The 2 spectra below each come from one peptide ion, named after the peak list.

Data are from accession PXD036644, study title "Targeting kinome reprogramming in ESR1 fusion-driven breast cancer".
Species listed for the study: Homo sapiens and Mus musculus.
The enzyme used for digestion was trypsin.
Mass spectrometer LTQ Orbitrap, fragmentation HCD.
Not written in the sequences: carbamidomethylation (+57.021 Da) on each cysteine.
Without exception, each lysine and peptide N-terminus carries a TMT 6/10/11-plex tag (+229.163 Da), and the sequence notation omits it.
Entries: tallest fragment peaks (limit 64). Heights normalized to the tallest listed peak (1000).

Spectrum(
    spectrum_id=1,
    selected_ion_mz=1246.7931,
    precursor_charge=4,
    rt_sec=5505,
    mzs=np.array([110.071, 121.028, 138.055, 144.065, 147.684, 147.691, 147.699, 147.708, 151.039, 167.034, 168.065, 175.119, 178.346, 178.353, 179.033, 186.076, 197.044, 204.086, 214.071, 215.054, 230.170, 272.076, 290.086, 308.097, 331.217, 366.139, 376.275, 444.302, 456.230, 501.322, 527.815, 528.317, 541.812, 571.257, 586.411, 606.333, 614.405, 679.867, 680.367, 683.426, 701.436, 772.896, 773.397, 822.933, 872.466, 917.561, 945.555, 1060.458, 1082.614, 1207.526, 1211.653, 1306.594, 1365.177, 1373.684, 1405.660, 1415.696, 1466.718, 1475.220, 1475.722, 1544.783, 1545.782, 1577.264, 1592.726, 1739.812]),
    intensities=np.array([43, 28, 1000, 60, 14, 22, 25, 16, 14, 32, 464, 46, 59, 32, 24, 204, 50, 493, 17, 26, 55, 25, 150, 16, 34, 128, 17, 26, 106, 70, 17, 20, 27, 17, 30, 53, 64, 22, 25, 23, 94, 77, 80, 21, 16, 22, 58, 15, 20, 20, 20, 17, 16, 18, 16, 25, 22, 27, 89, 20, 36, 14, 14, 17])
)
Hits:
1. TLGISPFHEFADVVFTAN(+2236.76)DSGHR with an M+1 precursor [probable]
Formula: C205[13C]4H321N38[15N]O100; Theoretical neutral mass: 4982.1336 Da; Explained intensity: 85%; Cleavages seen: 13 of 22
Peak identities:
175.12	y1+
456.23	y4+
571.26	y5+
331.22	b1+
444.30	b2+
501.32	b3+
614.41	b4+
701.44	b5+
945.56	b7+
1082.61	b8+
541.81	b8++
1211.65	b9+
606.33	b9++
679.87	b10++
1544.78	b12+
772.90	b12++
683.43	b5-H2O+
586.41	a4+
917.56	a7+
138.06	ox HexNAc fragment
144.07	ox HexNAc fragment
168.07	ox HexNAc-2H2O
186.08	ox HexNAc-H2O
204.09	ox HexNAc
290.09	ox NeuGc-H2O
308.10	ox NeuGc
366.14	ox HexHexNAc
1373.68	Y0++
1475.22	Y1++
110.07	H immonium
230.17	whole tag
680.37	b10++ isotope
773.40	b12++ isotope
1475.72	Y1++ isotope
1545.78	b12+ isotope

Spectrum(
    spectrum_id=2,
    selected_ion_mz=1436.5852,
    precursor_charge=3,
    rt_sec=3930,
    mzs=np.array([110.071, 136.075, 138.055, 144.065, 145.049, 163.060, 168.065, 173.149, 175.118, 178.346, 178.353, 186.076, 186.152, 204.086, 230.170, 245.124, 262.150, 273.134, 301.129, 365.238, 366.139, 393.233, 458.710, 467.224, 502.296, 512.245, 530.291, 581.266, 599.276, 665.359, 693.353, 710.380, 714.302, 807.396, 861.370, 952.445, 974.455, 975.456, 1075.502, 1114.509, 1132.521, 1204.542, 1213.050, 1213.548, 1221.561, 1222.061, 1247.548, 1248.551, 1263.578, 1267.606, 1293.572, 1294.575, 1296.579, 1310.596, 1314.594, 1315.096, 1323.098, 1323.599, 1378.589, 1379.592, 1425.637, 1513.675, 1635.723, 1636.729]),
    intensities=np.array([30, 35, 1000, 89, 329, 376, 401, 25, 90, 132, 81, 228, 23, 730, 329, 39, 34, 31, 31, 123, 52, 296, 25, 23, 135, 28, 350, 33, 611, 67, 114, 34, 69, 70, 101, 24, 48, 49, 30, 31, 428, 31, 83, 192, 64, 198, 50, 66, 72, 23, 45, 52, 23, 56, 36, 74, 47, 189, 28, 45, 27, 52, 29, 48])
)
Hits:
1. YHYN(+1864.63)GSLMDGTLFDSSYSR with an M+1 precursor [probable]
Formula: C175[13C]4H273N28[15N]O90S; Theoretical neutral mass: 4305.7502 Da; Explained intensity: 80%; Cleavages seen: 15 of 18
Peak identities:
175.12	y1+
262.15	y2+
512.25	y4+
599.28	y5+
714.30	y6+
861.37	y7+
974.46	y8+
1075.50	y9+
1132.52	y10+
1247.55	y11+
1378.59	y12+
1635.72	y15+
393.23	b1+
530.29	b2+
693.35	b3+
807.40	b4+
1310.60	b9+
245.12	y2-NH3+
581.27	y5-H2O+
1114.51	y10-H2O+
467.22	b6-H2O++
1293.57	b9-NH3+
365.24	a1+
502.30	a2+
665.36	a3+
138.06	ox HexNAc fragment
144.07	ox HexNAc fragment
168.07	ox HexNAc-2H2O
186.08	ox HexNAc-H2O
204.09	ox HexNAc
366.14	ox HexHexNAc
1221.56	Y0++
1323.10	Y1++
273.13	int. HY-CO
301.13	int. HY
110.07	H immonium
136.08	Y immonium
230.17	whole tag
975.46	y8+ isotope
1222.06	Y0++ isotope
1248.55	y11+ isotope
1294.58	b9-NH3+ isotope
1323.60	Y1++ isotope
1379.59	y12+ isotope
1636.73	y15+ isotope